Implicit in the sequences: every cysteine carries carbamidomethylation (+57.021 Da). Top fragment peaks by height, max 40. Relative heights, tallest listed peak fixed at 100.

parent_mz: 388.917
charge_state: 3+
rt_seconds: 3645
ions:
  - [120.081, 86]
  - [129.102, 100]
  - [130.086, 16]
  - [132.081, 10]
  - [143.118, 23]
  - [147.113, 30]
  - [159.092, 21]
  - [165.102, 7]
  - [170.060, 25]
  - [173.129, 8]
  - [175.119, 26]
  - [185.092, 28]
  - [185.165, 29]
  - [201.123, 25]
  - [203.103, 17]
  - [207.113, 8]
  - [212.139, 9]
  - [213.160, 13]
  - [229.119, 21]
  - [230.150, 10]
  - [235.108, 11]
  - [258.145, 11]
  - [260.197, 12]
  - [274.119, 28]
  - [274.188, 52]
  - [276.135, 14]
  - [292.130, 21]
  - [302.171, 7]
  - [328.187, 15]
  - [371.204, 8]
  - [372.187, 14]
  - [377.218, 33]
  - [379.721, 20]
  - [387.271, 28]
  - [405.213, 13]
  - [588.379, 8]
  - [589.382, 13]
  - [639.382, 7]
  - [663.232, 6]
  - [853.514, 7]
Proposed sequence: VLVTLLHELK
How sure: highly likely
Lower-ranked matches: n/a
PTMs: none; Intensity explained: 25%; Cleavages seen: 5 of 9; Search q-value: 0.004; Order not fixed by the main ion series: V1-L2, T4-L5, L6-E8
Annotated peaks: 129.10 = y1-H2O, 147.11 = y1, 185.17 = a2, 130.09 = y1-NH3, 213.16 = b2, 260.20 = y2, 853.51 = y7, 639.38 = y5

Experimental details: The proteins underwent trypsin digestion. The mass spectrometer used was Orbitrap Exploris 480, with HCD as the fragmentation method.